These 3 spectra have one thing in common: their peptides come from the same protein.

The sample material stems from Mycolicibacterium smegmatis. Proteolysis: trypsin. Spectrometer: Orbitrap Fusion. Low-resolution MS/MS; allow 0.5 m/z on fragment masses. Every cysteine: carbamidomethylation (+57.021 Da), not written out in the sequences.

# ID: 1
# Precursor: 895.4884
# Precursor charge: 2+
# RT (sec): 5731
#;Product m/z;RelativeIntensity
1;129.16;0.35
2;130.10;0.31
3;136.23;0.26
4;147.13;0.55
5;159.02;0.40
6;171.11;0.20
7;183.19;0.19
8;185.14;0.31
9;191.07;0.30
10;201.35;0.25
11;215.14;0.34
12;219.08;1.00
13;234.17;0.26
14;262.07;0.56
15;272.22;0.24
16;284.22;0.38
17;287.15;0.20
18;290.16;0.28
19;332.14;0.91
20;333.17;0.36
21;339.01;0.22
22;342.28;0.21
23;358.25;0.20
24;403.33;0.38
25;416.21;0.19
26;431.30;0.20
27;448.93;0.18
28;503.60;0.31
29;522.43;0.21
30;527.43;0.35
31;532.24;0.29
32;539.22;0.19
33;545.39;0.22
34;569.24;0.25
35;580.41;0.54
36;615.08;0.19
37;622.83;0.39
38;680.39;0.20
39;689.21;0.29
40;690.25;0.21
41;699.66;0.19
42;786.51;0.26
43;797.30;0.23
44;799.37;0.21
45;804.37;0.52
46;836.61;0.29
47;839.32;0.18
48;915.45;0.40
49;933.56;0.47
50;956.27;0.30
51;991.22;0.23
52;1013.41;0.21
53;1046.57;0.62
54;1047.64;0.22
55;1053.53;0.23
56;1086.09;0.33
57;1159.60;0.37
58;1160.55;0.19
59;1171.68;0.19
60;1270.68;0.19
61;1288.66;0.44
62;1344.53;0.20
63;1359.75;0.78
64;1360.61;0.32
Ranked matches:
#1 FALVAEILEDRLGESK [0.99]
Marked peaks: 147.13 -> y1, 234.17 -> y2, 804.37 -> y7, 933.56 -> y8, 1046.57 -> y9, 1159.60 -> y10, 580.41 -> y10++, 1288.66 -> y11, 1359.75 -> y12, 680.39 -> y12++, 786.51 -> y14++, 219.08 -> b2, 332.14 -> b3, 431.30 -> b4, 129.16 -> y1-H2O, 1270.68 -> y11-H2O, 191.07 -> a2, 1047.64 -> y9 M+1, 1160.55 -> y10 M+1, 1360.61 -> y12 M+1

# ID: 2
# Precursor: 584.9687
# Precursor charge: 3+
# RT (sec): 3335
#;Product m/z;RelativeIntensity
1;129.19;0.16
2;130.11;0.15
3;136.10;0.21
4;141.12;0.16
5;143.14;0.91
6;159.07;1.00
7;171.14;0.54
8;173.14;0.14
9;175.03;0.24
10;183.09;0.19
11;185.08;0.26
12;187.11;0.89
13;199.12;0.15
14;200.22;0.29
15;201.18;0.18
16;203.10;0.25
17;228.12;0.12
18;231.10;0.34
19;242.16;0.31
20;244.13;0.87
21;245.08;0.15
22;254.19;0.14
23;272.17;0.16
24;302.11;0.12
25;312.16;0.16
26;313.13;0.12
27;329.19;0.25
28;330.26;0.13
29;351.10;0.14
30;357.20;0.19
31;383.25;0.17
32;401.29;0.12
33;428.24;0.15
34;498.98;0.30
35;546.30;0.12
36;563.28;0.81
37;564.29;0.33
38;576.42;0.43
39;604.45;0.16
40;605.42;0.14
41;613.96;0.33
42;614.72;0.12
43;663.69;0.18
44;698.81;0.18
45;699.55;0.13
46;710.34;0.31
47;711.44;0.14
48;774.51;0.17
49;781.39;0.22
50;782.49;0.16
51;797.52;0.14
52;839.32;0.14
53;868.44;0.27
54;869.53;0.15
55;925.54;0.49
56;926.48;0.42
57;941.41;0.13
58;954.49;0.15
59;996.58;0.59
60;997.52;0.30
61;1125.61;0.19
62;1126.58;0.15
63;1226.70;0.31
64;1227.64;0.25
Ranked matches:
#1 DAGIAVTEAGSAFPYRK [0.99]
Marked peaks: 710.34 -> y5, 781.39 -> y6, 868.44 -> y7, 925.54 -> y8, 996.58 -> y9, 498.98 -> y9++, 1125.61 -> y10, 1226.70 -> y11, 613.96 -> y11++, 663.69 -> y12++, 698.81 -> y13++, 187.11 -> b2, 244.13 -> b3, 357.20 -> b4, 428.24 -> b5, 129.19 -> y1-H2O, 546.30 -> y4-NH3, 954.49 -> b11-H2O, 159.07 -> a2, 329.19 -> a4, 563.28 -> y4 or y10++, 136.10 -> Y immonium, 711.44 -> y5 M+1, 869.53 -> y7 M+1, 997.52 -> y9 M+1, 1126.58 -> y10 M+1, 1227.64 -> y11 M+1

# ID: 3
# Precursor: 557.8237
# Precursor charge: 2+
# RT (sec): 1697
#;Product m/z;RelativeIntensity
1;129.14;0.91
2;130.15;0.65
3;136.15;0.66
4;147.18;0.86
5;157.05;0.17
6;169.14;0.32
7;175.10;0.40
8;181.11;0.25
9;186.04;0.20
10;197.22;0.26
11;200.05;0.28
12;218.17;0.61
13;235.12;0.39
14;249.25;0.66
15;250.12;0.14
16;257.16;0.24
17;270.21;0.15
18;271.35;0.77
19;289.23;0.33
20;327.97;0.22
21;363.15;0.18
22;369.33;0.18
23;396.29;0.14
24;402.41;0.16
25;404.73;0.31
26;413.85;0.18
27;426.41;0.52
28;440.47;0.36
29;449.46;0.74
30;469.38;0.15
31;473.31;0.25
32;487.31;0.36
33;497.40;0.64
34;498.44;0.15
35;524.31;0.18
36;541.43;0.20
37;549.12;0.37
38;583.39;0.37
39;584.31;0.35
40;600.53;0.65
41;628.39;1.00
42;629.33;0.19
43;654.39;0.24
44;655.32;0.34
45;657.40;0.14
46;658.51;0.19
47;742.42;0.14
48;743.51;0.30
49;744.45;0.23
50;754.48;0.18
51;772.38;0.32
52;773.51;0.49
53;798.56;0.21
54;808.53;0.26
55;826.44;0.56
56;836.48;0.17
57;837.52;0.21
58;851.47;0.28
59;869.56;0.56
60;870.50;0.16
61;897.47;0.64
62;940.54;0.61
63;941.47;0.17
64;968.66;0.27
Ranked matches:
#1 RLVQMPTAAK [0.99]
Marked peaks: 147.18 -> y1, 218.17 -> y2, 289.23 -> y3, 487.31 -> y5, 270.21 -> b2, 369.33 -> b3, 497.40 -> b4, 628.39 -> b5, 826.44 -> b7, 897.47 -> b8, 449.46 -> b8++, 968.66 -> b9, 808.53 -> b7-H2O, 129.14 -> a1, 469.38 -> a4, 549.12 -> parent-H2O++, 498.44 -> b4 M+1, 629.33 -> b5 M+1

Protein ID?
Putative aminotransferase MSMEG_6286/MSMEI_6121 (MSMEG_6286, A0R5R7).

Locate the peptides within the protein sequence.
RLVQMPTAAK (204-213), FALVAEILEDRLGESK (324-339), DAGIAVTEAGSAFPYRK (370-386).

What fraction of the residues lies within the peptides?
Of 428 residues, they cover 43 (10%).